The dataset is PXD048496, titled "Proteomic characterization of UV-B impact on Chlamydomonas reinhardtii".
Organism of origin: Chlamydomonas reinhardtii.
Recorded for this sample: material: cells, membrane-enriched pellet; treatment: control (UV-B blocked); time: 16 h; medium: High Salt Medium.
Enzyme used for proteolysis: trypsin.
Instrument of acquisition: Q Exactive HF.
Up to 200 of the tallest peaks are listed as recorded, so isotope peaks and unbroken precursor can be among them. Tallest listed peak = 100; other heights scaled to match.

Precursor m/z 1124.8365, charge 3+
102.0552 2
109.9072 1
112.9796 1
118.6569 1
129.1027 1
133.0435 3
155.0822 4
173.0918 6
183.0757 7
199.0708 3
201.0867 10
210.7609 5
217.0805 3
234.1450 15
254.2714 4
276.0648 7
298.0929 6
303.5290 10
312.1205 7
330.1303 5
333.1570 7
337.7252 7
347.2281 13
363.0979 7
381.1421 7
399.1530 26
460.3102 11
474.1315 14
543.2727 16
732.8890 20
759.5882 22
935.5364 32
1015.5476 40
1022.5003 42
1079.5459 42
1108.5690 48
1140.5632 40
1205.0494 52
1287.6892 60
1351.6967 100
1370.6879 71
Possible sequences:
* EAESC(cam)DC(cam)LQGFQVC(cam)HSLGGGTGSGM(ox)GTLLISK (90%)
Mods: carbamidomethylation on C5, carbamidomethylation on C7, carbamidomethylation on C14 and oxidation on M25
Calculated mass: 3371.4890 Da
Mass error: -0.4 ppm
Share of listed intensity explained: 49%
Bond coverage: 10 of 31
Protein match: Tubulin beta-1/beta-2 chain (TUBB1, P04690)
Taxon: Chlamydomonas reinhardtii
Precursor neutral mass: 3371.488 Da
Stretches of unproven order: E1-A2, S4-Q9, G10-S16, G18-S23, G24-G26, T27-L28, S31-K32
Interpreted peaks: y15 1351.6967, y15-CH4SO 1287.6892, y23++ 1140.5632, y9 935.5364, b4-H2O 399.1530, y16++ 732.8890, y2 234.1450, y3 347.2281, y4 460.3102, b2 201.0867, b3-H2O 312.1205, int. SC(cam)D 363.0979, b2-H2O 183.0757, y6++ 337.7252, int. QGF 333.1570, a2 173.0918, b3 330.1303, immonium C(cam) 133.0435, a1 102.0552, y1-H2O 129.1027